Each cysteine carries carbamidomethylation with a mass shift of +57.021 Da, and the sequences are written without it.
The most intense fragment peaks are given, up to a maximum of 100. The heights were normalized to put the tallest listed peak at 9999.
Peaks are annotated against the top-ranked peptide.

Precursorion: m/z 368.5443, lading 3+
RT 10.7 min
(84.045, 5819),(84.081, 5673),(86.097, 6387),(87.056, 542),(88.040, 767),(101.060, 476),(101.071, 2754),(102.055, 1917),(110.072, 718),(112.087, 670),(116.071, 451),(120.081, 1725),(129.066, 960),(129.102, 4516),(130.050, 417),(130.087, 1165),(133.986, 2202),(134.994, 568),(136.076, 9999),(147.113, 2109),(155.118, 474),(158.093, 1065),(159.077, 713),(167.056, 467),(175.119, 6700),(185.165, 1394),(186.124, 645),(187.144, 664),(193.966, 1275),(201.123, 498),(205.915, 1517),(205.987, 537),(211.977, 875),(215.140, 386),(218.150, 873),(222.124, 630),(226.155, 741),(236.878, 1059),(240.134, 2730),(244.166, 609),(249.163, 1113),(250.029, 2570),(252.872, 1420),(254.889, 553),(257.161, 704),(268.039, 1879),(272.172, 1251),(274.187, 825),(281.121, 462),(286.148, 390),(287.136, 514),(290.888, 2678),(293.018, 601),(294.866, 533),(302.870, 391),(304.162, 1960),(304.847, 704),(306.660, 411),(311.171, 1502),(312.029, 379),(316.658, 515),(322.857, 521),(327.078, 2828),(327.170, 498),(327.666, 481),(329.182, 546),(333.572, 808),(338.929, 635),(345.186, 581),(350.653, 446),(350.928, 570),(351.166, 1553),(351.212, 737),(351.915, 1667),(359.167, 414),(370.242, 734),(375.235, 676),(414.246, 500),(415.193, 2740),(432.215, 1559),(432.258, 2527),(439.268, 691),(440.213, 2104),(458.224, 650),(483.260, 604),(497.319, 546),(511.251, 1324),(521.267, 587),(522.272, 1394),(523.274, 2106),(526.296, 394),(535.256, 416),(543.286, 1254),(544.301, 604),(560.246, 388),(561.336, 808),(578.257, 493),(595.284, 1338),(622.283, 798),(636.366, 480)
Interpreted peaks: 84.045 imm(Q-NH3), 84.081 imm(K-NH3), 86.097 imm(L/I), 101.071 imm(Q), 112.087 imm(R-NH3), 120.081 b2-H2O^2+, 158.093 y1-NH3, 175.119 y1, 240.134 b2-NH3, 257.161 b2, 274.187 y2, 287.136 int(QGT), 311.171 int(QLS-H2O), 329.182 int(QLS), 370.242 b3, 375.235 y3, 414.246 y4-H2O, 432.258 y4, 439.268 b4-H2O, 526.296 b5-H2O, 543.286 y5-NH3, 544.301 b5
Sequence: KQLSSQGTVR (prob. 99%)
Theoretical neutral mass: 1102.6095 Da | Precursor mass error: +1.4 ppm | Species: Homo sapiens | Neutral mass: 1102.611 Da | Order taken from the database: K1-Q2

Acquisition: Species sampled: Homo sapiens. The sample: treatment: bait: biotinylated LINC00955 RNA probe. Proteins were digested with trypsin. For these measurements the instrument was Q Exactive HF and fragmentation was done by HCD.